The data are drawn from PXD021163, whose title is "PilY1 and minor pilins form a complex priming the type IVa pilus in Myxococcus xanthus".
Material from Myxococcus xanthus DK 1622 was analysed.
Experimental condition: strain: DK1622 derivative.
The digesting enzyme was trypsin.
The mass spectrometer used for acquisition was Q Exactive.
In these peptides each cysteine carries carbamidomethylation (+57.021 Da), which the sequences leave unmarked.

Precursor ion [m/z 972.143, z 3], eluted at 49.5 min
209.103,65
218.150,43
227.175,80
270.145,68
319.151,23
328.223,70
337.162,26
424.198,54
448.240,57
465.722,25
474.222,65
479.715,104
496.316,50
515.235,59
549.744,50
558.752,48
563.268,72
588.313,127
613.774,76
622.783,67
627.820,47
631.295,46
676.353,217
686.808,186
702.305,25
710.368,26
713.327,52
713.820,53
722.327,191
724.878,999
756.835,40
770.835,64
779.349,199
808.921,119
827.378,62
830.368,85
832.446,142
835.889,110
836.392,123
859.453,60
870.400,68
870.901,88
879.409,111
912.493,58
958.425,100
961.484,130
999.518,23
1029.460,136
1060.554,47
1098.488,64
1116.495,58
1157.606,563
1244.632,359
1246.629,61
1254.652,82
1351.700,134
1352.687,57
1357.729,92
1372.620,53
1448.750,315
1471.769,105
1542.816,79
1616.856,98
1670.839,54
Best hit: HAQHGGGGQQASQQANLSPVEGVLDTEAK
Posterior probability: 0.99
Mods: none
Calculated monoisotopic mass: 2913.3965 Da
Intensity explained: 62%
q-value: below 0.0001
Organism: Myxococcus xanthus
Neutral mass: 2913.407 Da
Stretches of unproven order: H1-A2, G22-V23, T26-E27, A28-K29
Marked peaks:
209.103,65 "b2"
218.150,43 "y2"
227.175,80 "none"
270.145,68 "none"
319.151,23 "b3-H2O"
328.223,70 "none"
337.162,26 "b3"
424.198,54 "none"
448.240,57 "y4"
465.722,25 "none"
474.222,65 "b4"
479.715,104 "b10^2"
496.316,50 "none"
515.235,59 "b11^2"
549.744,50 "b12-H2O^2"
558.752,48 "b12^2"
563.268,72 "y5"
588.313,127 "none"
613.774,76 "b13-H2O^2"
622.783,67 "b13^2"
627.820,47 "none"
631.295,46 "none"
676.353,217 "y6"
686.808,186 "b14^2"
702.305,25 "b8"
710.368,26 "none"
713.327,52 "b15-H2O^2"
713.820,53 "b15-NH3^2"
722.327,191 "b15^2"
724.878,999 "none"
756.835,40 "none"
770.835,64 "b16-NH3^2"
779.349,199 "b16^2"
808.921,119 "none"
827.378,62 "b17-NH3^2"
830.368,85 "b9"
832.446,142 "y8"
835.889,110 "b17^2"
836.392,123 "b17^2 isotope"
859.453,60 "none"
870.400,68 "b18-H2O^2"
870.901,88 "b18-NH3^2"
879.409,111 "b18^2"
912.493,58 "none"
958.425,100 "b10"
961.484,130 "y9"
999.518,23 "none"
1029.460,136 "b11"
1060.554,47 "y10"
1098.488,64 "b12-H2O"
1116.495,58 "b12"
1157.606,563 "y11"
1244.632,359 "y12"
1246.629,61 "none"
1254.652,82 "none"
1351.700,134 "none"
1352.687,57 "none"
1357.729,92 "y13"
1372.620,53 "b14"
1448.750,315 "none"
1471.769,105 "y14"
1542.816,79 "y15"
1616.856,98 "none"
1670.839,54 "none"
Another precursor seems to contribute: IITPAPPPASSPGAVPSTQR, charge 2, m/z 972.53; its peaks: b2 227.18, b3 328.22, b5 496.32, y5 588.31, y9 912.49, y10 999.52, y13 1254.65, y14 1351.70, y15 1448.75